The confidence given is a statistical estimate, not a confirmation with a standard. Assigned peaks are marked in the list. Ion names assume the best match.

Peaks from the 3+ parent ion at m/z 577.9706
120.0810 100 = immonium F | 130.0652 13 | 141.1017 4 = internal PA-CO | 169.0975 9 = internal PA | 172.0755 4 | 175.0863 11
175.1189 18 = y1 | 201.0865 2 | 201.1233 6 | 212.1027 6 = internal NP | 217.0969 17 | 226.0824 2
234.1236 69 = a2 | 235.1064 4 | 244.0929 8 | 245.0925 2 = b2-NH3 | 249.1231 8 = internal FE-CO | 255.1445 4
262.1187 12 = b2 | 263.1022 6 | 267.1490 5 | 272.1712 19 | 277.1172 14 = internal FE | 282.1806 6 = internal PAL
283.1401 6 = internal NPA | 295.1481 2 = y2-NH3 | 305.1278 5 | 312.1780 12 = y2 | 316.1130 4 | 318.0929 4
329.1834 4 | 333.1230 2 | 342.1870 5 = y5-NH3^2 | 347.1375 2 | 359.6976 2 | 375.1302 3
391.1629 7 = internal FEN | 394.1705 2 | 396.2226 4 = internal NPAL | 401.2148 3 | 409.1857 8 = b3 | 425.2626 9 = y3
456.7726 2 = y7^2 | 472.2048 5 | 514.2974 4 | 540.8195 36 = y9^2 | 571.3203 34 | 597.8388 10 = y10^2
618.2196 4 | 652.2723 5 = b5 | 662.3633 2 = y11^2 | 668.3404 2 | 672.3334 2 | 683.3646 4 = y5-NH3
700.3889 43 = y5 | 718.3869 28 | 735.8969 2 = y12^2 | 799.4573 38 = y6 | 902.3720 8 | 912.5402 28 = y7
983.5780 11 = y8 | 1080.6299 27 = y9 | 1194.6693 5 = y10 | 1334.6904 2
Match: NFFENPALVQFIHR (0.99)
PTMs: none | Formula: C82H118N22O20 | Calculated mass: 1730.8893 Da | Error: +0.4 ppm | Matched intensity: 70% | Bonds covered: 11 of 13 | Precursor neutral mass: 1730.890 Da | Order not fixed by the main ion series: N1-F2, Q10-F11
Probably co-isolated: AGDIDLSDDIFGLEPR (3+, m/z 578.28): b3 244.0929, y2 272.1712, y3 401.2148, b5 472.2048, y4 514.2974, y5 571.3203, y6 718.3869, b9 902.3720

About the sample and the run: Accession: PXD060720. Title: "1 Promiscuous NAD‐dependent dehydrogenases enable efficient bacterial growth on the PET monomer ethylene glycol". Organism of origin: Paracoccus denitrificans SD1. Conditions of this sample: material: cells. The peptides result from digestion with trypsin. Instrument: Orbitrap Exploris 480, HCD.